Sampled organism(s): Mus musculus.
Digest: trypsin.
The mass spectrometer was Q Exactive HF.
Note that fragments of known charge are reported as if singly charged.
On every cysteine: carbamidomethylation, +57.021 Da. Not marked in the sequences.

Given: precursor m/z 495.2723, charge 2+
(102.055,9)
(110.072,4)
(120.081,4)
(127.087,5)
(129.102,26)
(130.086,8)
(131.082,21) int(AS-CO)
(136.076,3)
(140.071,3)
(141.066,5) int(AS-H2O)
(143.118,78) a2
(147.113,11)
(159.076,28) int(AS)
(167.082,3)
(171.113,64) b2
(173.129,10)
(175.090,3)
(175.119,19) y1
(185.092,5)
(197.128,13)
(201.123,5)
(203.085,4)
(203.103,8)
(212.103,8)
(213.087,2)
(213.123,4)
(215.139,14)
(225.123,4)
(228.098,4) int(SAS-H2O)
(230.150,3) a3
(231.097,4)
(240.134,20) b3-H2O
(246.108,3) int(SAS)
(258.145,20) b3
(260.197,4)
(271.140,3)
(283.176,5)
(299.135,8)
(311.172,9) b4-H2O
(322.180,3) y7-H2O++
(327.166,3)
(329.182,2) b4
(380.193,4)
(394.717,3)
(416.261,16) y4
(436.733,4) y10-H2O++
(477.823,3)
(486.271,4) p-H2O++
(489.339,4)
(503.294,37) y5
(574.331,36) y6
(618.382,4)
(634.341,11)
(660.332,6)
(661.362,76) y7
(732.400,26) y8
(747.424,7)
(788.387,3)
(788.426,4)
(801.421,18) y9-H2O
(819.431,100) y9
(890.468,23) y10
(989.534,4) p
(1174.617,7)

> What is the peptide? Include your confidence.
VASASASGALR 0.99

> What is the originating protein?
ATP synthase F(1) complex catalytic subunit beta, mitochondrial (Atp5f1b, P56480), residues 8 to 18.

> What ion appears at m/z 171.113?
That's b2 at m/z 171.113, in other words the first 2 residues (VA), charge 1+.